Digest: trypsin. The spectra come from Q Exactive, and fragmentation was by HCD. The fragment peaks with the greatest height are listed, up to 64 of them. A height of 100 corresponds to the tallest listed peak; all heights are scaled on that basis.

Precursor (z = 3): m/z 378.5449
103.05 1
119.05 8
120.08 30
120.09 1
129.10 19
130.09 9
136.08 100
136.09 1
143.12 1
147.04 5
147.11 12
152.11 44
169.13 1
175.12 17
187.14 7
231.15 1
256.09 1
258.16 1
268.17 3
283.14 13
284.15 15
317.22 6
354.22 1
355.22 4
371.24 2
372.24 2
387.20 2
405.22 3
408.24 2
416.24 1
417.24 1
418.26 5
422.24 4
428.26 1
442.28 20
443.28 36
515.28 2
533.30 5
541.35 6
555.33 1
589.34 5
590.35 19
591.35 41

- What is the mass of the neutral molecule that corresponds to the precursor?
  The m/z less the proton mass (1.00728), all multiplied by 3, is 1132.613 Da.

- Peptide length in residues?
  Its length is 9 residues.

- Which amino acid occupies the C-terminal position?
  Lysine, written K.

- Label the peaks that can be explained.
  147.11 (y1); 317.22 (y3); 418.26 (y4); 533.30 (y5); 405.22 (b3); 129.10 (y1-H2O); 130.09 (y1-NH3); 515.28 (y5-H2O); 258.16 (b2-H2O); 387.20 (b3-H2O); 120.08 (immonium F)

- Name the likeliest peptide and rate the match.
  KFEK(+68.03)DTGIK (90%) / K(+68.03)FEKDTGIK (5%)
The peaks do not settle the modification site.

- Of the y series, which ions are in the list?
  y1, y3, y4 and y5.

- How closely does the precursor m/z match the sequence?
  m/z calculated: 378.5449. Resulting error: 0.0 ppm.

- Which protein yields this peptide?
  Maltose/maltodextrin-binding periplasmic protein (malE, P0AEY0), residues 52 to 60.

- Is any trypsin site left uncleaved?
  Number missed: 1, directly after K1.